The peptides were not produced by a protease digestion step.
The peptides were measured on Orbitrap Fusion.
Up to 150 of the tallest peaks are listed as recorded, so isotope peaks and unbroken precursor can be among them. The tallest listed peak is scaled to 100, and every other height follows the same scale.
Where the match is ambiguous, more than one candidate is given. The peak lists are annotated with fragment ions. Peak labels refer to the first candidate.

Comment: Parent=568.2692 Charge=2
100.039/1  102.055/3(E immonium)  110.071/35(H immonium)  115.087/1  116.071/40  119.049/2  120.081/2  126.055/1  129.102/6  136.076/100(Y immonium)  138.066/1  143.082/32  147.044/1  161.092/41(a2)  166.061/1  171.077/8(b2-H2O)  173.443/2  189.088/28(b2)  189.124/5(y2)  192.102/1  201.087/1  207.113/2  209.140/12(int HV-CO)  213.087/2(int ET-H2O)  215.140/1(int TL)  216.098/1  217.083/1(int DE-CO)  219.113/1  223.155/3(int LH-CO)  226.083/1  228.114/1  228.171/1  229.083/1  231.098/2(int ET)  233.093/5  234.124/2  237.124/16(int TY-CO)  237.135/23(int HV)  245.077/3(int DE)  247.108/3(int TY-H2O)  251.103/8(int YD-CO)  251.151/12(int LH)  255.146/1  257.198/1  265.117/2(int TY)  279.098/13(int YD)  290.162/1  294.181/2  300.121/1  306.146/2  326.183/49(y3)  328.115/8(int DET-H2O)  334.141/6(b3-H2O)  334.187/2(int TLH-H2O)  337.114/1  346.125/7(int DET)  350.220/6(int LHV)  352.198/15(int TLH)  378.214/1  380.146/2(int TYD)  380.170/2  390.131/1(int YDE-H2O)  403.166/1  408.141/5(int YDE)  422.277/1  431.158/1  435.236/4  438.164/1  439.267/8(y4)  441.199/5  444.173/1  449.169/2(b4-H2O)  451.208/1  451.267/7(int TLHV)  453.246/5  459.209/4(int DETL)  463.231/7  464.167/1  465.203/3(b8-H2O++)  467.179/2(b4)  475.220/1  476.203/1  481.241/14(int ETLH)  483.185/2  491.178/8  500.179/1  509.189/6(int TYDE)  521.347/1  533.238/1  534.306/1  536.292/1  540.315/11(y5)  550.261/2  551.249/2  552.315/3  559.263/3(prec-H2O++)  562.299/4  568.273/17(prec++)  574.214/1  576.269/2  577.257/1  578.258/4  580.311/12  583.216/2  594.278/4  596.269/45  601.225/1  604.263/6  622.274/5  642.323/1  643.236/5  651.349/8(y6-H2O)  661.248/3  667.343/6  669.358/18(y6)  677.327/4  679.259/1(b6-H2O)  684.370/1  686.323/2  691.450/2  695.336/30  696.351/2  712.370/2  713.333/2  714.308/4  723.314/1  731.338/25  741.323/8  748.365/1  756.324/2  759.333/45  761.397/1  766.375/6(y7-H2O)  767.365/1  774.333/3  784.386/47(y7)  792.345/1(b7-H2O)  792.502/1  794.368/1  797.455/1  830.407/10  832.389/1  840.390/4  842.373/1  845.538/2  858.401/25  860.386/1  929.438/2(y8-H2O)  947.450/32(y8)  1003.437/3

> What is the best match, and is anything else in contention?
{"STYDETLHVA": 0.99}

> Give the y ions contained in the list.
y2, y3, y4, y5, y6, y7 and y8.